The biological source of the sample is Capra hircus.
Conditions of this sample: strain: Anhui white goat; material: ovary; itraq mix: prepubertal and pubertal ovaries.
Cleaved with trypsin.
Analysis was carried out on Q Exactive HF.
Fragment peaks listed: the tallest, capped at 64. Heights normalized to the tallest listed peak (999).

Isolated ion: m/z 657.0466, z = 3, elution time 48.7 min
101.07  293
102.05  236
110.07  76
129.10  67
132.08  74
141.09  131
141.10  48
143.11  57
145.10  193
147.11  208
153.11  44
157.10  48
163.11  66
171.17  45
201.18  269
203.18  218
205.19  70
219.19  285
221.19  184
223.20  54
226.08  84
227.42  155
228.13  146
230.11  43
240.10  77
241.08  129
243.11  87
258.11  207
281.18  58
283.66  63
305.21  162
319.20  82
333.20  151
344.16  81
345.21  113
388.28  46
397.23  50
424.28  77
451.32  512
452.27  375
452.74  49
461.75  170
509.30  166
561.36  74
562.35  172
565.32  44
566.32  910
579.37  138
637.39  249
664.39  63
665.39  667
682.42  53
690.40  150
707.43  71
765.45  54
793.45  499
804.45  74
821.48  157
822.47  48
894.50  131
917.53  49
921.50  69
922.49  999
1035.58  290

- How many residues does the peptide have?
  The peptide has 12 residues.

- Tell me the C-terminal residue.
  K (lysine).

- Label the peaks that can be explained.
  y1 at 451.32; y2 at 579.37; y3 at 707.43; y4 at 821.48; b1 at 452.27; b2 at 509.30; b3 at 566.32; b4 at 665.39; b5 at 793.45; b6 at 922.49; b7 at 1035.58; y2-H2O at 561.36; y2-NH3 at 562.35; y3-NH3 at 690.40; y4-NH3 at 804.45; y5-NH3 at 917.53; a1 at 424.28; a4 at 637.39; a5 at 765.45; a6 at 894.50; int GV-CO at 129.10; int GV at 157.10; int VQ at 228.13; int QE-CO at 230.11; int QE-H2O at 240.10; int NQ at 243.11; int QE at 258.11; imm Q at 101.07; imm E at 102.05; intact tag at 305.21

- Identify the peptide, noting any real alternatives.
  (itraq8)-FGGVQELLNQQK(itraq8)
P(correct): 99%
Could also be: none

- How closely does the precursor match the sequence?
  With a calculated m/z of 657.0491, the error comes to -3.8 ppm.

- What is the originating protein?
  ADP-ribose glycohydrolase OARD1 (G1DFT5), residues 52 to 63; number of other genes with the same peptide: 1.